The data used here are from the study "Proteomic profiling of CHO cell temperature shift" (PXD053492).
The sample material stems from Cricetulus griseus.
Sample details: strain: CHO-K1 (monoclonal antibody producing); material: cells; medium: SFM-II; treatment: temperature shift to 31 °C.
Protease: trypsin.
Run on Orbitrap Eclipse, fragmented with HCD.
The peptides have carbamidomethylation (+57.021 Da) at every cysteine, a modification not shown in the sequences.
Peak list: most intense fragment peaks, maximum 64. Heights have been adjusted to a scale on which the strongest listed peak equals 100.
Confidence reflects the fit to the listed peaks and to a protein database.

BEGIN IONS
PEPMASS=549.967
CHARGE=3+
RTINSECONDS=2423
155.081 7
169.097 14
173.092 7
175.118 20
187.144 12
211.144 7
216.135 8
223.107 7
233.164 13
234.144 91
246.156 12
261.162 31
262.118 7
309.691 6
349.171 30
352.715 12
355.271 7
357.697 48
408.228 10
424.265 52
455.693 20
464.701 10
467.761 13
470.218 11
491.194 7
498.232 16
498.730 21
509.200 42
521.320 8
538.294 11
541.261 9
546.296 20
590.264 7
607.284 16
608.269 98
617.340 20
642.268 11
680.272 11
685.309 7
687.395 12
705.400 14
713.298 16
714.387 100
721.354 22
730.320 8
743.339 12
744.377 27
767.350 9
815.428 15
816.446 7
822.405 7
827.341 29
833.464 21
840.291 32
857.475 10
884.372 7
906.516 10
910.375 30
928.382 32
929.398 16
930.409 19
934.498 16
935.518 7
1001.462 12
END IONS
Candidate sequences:
1. RPVAPPSQTPAGNLSR | 0.99
Theoretical neutral mass: 1646.8853 Da | Share of listed intensity explained: 34% | Residues whose order the peaks leave open: R1-A4, G12-S15
Fragment ions: 175.118 (y1 +R), 546.296 (y5), 617.340 (y6 +A), 714.387 (y7 +P), 357.697 (y7++), 815.428 (y8 +T), 408.228 (y8++), 424.265 (b4), 521.320 (b5 +P), 261.162 (b5++), 309.691 (b6++ +P), 705.400 (b7 +S), 833.464 (b8 +Q), 934.498 (b9 +T), 467.761 (b9++), 687.395 (b7-H2O), 816.446 (b8-NH3), 906.516 (a9)